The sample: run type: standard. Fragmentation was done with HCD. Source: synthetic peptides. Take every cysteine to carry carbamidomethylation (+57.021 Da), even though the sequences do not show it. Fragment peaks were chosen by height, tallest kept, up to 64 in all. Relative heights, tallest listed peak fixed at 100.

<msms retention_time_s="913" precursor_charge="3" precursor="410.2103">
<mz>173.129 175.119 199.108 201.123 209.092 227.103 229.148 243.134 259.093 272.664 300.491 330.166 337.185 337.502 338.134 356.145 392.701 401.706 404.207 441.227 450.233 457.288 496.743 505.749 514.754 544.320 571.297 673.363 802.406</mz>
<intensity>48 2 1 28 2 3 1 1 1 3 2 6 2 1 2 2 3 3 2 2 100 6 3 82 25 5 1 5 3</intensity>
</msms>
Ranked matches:
1) SLEPEESPGKR (confidence 99%)
Molecular formula: C51H85N15O20
Theoretical neutral mass: 1227.6095 Da
Matched intensity: 99%
Bond coverage: 8 of 10
Measured neutral mass: 1227.609 Da
Order not fixed by the main ion series: P8-K10
Peak identities: a2 173.129 | y1 175.119 | internal EP-CO 199.108 | b2 201.123 | internal EP-H2O 209.092 | internal EP 227.103 | y4(2+) 229.148 | internal LE 243.134 | internal EE 259.093 | y5(2+) 272.664 | y8(3+) 300.491 | b3 330.166 | y6(2+) 337.185 | internal EPE-H2O 338.134 | internal EPE 356.145 | y7-H2O(2+) 392.701 | y7(2+) 401.706 | p-H2O(3+) 404.207 | y8-H2O(2+) 441.227 | y8(2+) 450.233 | y4 457.288 | y9-H2O(2+) 505.749 | y9(2+) 514.754 | y5 544.320 | y10(2+) 571.297 | y6 673.363 | y7 802.406